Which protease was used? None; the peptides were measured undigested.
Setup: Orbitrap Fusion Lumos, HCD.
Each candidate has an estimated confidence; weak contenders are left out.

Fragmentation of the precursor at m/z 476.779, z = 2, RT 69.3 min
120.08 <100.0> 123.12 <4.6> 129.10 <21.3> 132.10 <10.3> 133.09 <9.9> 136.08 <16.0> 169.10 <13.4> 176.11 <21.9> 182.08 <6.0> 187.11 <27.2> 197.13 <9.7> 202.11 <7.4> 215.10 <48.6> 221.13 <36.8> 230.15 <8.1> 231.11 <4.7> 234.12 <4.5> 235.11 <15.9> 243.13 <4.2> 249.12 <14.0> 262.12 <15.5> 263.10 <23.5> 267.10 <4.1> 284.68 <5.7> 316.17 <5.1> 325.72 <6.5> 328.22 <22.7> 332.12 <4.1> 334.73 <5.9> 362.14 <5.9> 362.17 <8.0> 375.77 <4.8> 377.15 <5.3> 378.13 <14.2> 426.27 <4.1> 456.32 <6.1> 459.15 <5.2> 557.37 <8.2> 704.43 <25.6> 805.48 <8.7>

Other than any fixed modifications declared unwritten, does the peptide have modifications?
Negative.

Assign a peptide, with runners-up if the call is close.
FTFTKPVL (confidence 99%)

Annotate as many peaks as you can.
imm. F (120.08); y1 (132.10); internal PV (197.13); a2 (221.13); internal TK (230.15); b2-H2O (231.11); b2 (249.12); y3 (328.22); internal TKPV (426.27); y4 (456.32); y5 (557.37); y6 (704.43); y7 (805.48)

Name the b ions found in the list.
b2.

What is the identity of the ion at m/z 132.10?
That's y1 at m/z 132.10, in other words the last residue (L), charge 1+.